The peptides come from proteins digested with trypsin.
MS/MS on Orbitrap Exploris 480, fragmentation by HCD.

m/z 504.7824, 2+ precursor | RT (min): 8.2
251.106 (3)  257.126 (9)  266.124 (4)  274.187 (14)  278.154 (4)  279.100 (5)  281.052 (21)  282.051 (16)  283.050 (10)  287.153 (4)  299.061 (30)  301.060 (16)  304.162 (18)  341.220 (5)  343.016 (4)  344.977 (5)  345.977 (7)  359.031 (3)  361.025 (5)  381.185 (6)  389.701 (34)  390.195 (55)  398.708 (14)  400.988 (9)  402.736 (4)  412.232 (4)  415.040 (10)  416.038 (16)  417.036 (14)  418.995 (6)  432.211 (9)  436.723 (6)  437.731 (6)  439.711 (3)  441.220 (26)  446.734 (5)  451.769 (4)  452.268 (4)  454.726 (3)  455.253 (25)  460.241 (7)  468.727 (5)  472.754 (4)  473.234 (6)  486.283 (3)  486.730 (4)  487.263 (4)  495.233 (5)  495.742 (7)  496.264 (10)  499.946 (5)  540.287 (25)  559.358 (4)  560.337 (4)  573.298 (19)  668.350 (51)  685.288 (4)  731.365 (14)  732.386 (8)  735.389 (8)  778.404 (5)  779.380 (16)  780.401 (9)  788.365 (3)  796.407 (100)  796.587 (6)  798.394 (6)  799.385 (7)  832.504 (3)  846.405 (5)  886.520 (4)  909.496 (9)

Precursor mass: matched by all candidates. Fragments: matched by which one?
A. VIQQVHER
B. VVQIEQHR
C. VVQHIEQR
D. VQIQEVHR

Option A, VIQQVHER. b and y ions matched to peaks: 9 for A, 2 for B, 2 for C and 5 for D.

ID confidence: very strong
Fragment matches:
internal QQ 257.126
y2 304.162
b3 341.220
y6-H2O++ 389.701
y6-NH3++ 390.195
y6++ 398.708
y3 441.220
y7-NH3++ 446.734
y7++ 455.253
precursor-NH3++ 496.264
y4 540.287
y5 668.350
y6-H2O 778.404
y6-NH3 779.380
y6 796.407
y7 909.496